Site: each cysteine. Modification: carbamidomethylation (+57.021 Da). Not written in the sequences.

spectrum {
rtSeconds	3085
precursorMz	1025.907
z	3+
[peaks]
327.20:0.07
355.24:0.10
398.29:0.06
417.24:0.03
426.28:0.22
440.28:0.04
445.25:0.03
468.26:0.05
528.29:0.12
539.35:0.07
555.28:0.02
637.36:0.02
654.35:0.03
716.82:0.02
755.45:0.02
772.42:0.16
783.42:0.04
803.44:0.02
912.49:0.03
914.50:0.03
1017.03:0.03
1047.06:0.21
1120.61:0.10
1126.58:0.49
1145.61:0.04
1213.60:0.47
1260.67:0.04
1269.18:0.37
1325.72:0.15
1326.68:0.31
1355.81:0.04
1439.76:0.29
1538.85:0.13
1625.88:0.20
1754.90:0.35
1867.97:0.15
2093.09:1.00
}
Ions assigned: 528.29 y4 | 772.42 y6 | 1126.58 y9 | 1213.60 y10 | 1326.68 y11 | 1439.76 y12 | 1538.85 y13 | 1625.88 y14 | 1754.90 y15 | 1867.97 y16 | 2093.09 y18 | 1047.06 y18++ | 1120.61 y19++ | 1269.18 y22++ | 1325.72 y23++ | 355.24 b4 | 426.28 b5 | 539.35 b6 | 555.28 y9-NH3++ | 1260.67 y22-NH3++ | 445.25 internal PSIF | 654.35 internal PQIESV
Interpretation: AVLAALPSIFPQIESVLLSPQEPFPHFK
How sure: near certain, 99%
PTMs: none; Chemical formula: C148H227N33O38; Share of listed intensity explained: 90%; Bonds covered: 15 of 27; Neutral mass: 3074.699 Da; Order not fixed by the main ion series: A1-A4, P7-I9, P11-Q12, P20-E22, P23-F24, P25-K28

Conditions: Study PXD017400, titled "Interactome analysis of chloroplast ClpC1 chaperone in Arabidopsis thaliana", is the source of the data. The biological source of the sample is Arabidopsis thaliana. Experimental condition: material: rosette leaf, StrepTactin affinity eluate. The proteins were cleaved with trypsin. Data acquired on Q Exactive.